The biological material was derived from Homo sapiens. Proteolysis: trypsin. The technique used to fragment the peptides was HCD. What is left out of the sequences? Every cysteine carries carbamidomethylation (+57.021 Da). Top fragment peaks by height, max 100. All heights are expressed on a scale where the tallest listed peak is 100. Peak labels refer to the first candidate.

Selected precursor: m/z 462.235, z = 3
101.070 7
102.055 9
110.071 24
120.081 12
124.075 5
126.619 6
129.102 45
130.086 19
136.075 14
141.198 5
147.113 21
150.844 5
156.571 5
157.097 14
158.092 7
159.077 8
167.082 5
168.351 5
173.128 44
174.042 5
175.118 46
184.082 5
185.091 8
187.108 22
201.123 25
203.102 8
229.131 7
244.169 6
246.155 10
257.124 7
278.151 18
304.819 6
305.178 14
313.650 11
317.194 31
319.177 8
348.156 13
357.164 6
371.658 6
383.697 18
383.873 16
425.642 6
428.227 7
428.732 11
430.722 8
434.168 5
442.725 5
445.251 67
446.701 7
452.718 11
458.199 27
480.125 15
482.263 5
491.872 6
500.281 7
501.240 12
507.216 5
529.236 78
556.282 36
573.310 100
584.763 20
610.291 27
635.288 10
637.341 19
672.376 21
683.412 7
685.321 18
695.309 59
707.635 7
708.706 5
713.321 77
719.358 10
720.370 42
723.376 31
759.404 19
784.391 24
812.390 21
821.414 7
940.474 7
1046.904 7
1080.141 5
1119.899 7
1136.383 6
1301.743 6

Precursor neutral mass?
1383.683 Da, i.e. (m/z − 1.00728) × 3.

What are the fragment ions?
175.118 → y1 +R
246.155 → y2 +A
317.194 → y3 +A
445.251 → y4 +Q
573.310 → y5 +Q
672.376 → y6 +V
759.404 → y7 +S
428.732 → y8^2 +P
458.199 → b4
529.236 → b5 +A
313.650 → b6^2 +P
713.321 → b7 +S
357.164 → b7^2
812.390 → b8 +V
158.092 → y1-17
229.131 → y2-17
428.227 → y4-17
556.282 → y5-17
156.571 → b3-17^2
695.309 → b7-18
348.156 → b7-18^2
501.240 → a5
685.321 → a7
784.391 → a8
157.097 → int. PS-28
167.082 → int. PS-18
185.091 → int. PS
187.108 → int. SV
257.124 → int. QQ
101.070 → imm(Q)
102.055 → imm(E)

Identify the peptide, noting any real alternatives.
{"GRDEAPSVQQAAR": "99%"}

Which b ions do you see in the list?
b4, b5, b6, b7 and b8.

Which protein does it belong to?
PML-RARA-regulated adapter molecule 1 (PRAM1, Q96QH2), residues 524 to 536.

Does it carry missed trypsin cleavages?
Yes; the enzyme missed 1, after R2.